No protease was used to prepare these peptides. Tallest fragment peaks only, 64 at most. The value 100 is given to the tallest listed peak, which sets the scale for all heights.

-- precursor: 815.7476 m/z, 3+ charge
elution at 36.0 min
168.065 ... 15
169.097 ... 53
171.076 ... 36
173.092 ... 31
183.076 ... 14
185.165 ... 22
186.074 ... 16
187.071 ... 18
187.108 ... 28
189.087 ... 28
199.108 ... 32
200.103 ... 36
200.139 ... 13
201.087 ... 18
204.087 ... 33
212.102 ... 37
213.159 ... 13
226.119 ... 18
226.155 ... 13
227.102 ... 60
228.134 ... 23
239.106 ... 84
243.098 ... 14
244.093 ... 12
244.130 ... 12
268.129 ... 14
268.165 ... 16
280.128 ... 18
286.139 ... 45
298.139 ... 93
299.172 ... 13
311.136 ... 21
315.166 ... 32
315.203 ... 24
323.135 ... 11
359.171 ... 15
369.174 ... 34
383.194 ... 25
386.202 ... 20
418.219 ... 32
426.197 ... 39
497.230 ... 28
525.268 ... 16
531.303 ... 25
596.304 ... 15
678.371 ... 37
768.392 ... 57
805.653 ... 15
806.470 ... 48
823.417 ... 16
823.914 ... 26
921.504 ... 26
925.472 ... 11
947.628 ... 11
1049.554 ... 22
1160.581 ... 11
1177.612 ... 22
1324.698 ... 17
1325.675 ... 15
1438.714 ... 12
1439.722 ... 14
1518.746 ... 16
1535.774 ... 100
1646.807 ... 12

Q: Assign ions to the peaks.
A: b2 = 169.097, int EA-CO = 173.092, int EA-H2O = 183.076, int VS = 187.108, int PE-CO = 199.108, int AQ = 200.103, int QV-CO = 200.139, int EA = 201.087, int PN = 212.102, int QP = 226.119, int PE = 227.102, int QV = 228.134, int QD = 244.093, int DK = 244.130, b3-H2O = 280.128, b3 = 298.139, int AQV = 299.172, int QVS = 315.166, int PNF = 359.171, b4 = 369.174, int AQVS = 386.202, y3 = 418.219, int PEAQ = 426.197, b5 = 497.230, int PEAQV = 525.268, y4 = 531.303, b6 = 596.304, y5 = 678.371, y12²⁺ = 768.392, y6 = 806.470, y13-H2O²⁺ = 823.417, y13-NH3²⁺ = 823.914, y7 = 921.504, y15²⁺ = 925.472, y8 = 1049.554, y9-NH3 = 1160.581, y9 = 1177.612, y11 = 1438.714, y11 isotope = 1439.722, y12-NH3 = 1518.746, y12 = 1535.774, y13-NH3 = 1646.807

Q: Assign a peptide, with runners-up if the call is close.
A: APEAQVSVQPNFQQDKFLGRW (prob. 0.99)